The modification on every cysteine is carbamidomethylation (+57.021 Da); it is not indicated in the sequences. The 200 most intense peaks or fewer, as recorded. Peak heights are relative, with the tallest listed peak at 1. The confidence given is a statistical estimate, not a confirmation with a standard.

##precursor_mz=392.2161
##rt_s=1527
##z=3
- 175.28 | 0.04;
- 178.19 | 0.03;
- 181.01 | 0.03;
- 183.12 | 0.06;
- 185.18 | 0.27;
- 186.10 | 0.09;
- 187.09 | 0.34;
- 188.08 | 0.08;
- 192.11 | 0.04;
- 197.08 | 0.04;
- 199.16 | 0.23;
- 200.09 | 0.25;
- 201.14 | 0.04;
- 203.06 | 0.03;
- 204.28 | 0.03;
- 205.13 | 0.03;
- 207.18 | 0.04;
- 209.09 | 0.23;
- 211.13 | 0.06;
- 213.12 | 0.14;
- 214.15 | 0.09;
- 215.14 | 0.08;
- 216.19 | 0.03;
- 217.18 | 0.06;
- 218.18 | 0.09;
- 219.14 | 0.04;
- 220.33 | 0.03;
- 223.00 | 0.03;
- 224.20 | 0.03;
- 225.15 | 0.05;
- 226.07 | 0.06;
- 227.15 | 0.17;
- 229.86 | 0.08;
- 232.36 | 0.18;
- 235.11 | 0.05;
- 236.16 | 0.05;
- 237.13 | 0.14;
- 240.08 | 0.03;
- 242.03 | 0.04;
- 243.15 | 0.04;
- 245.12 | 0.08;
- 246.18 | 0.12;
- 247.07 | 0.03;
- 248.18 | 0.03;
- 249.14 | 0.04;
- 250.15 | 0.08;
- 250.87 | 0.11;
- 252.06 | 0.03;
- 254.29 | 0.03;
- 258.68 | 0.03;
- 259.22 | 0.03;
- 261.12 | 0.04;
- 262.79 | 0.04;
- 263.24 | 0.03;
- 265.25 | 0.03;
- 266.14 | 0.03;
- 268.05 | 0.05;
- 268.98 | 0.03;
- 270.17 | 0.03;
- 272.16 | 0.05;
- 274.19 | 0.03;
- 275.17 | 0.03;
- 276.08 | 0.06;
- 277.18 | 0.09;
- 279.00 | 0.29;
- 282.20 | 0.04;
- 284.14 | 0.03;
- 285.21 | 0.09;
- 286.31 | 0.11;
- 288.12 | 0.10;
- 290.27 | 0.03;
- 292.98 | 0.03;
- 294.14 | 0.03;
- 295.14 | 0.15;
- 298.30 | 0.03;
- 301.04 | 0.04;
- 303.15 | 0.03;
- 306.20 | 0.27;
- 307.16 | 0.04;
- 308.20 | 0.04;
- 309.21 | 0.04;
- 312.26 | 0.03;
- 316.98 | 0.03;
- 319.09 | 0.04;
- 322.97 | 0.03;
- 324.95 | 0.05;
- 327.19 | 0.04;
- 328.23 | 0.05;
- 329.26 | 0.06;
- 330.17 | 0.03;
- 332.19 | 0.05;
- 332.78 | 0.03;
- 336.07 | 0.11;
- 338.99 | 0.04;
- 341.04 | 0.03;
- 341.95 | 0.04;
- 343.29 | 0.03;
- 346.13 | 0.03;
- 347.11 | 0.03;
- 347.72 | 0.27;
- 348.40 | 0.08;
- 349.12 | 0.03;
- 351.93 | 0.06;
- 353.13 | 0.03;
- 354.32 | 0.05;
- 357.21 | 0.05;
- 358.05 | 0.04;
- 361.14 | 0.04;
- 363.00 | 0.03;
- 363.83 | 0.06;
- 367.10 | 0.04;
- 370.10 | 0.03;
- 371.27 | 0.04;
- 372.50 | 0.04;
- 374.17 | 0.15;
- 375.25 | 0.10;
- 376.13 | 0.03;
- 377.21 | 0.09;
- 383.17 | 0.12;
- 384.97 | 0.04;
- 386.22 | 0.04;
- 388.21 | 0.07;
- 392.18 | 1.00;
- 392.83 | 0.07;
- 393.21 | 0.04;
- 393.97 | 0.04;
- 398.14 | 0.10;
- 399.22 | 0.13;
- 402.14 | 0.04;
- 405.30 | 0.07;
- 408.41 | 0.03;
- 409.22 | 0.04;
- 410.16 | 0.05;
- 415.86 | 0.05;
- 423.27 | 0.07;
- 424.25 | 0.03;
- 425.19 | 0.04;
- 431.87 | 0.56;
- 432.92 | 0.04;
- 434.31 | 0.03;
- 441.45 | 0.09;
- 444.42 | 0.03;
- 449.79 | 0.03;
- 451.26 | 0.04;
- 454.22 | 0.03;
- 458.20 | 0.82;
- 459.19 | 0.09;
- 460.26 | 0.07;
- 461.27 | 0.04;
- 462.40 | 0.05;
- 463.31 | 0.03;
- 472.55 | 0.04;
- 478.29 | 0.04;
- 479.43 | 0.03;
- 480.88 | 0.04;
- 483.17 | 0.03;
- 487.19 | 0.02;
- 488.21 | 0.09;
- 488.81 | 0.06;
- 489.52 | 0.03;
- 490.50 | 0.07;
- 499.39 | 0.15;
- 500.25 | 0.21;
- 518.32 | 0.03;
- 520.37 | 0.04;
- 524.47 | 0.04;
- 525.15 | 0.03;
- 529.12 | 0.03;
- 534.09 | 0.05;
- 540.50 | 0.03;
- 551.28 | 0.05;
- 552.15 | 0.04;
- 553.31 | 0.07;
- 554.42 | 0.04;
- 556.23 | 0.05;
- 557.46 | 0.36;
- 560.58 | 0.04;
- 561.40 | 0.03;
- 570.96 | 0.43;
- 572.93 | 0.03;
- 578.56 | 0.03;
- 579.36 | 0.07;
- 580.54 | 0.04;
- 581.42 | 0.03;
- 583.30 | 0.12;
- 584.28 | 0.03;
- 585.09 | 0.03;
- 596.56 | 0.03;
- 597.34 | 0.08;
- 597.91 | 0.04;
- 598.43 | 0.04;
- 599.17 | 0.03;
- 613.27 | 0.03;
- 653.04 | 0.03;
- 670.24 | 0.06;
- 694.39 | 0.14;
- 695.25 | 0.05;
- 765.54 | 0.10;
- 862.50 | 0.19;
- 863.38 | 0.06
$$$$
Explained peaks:
| m/z | ion |
|---|---|
| 458.20 | y4 |
| 229.86 | y4++ |
| 557.46 | y5 +V |
| 694.39 | y6 +H |
| 347.72 | y6++ |
| 765.54 | y7 +A |
| 383.17 | y7++ |
| 862.50 | y8 +P |
| 431.87 | y8++ |
| 488.21 | y9++ +L |
| 200.09 | b3 +GAA |
| 295.14 | b4-H2O |
| 459.19 | y4 isotope |
| 695.25 | y6 isotope |
| 863.38 | y8 isotope |
Top hit: GAALPAHVPEGR
Chance of being right: 0.99
Formula: C51H83N17O15 | Matched intensity: 22% | Bonds covered: 6 of 11 | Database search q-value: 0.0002 | Observed mass: 1173.626 Da | Order not shown by the fragments: G1-A3, P9-R12

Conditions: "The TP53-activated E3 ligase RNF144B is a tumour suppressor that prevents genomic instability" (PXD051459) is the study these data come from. Origin (species): Mus musculus. enzyme=trypsin. Fragmentation was carried out by HCD, with Orbitrap Eclipse as the instrument. The fragment scans are low resolution (about ±0.5 m/z).